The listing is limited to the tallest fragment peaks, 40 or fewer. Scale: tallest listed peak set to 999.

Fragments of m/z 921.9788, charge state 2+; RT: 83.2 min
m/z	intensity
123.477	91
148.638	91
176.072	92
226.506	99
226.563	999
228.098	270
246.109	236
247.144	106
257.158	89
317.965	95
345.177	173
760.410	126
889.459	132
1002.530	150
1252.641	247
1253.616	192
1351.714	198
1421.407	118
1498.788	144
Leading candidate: SSAVFVSYIEGDSIIQK
Match probability: 0.90
Also possible: none
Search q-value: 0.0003
Fragment matches: 228.098 is b3-H2O | 246.109 is b3 | 247.144 is internal VF | 345.177 is b4 | 760.410 is y7 | 889.459 is y8 | 1002.530 is y9 | 1252.641 is y11 | 1351.714 is y12 | 1498.788 is y13

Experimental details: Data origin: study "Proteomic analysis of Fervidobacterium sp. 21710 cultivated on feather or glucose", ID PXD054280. Sample details: organism: Fervidobacterium sp; strain: DSM 21710; genome: CP126500. The protease used was trypsin. Mass spectrometer: Orbitrap Exploris 480.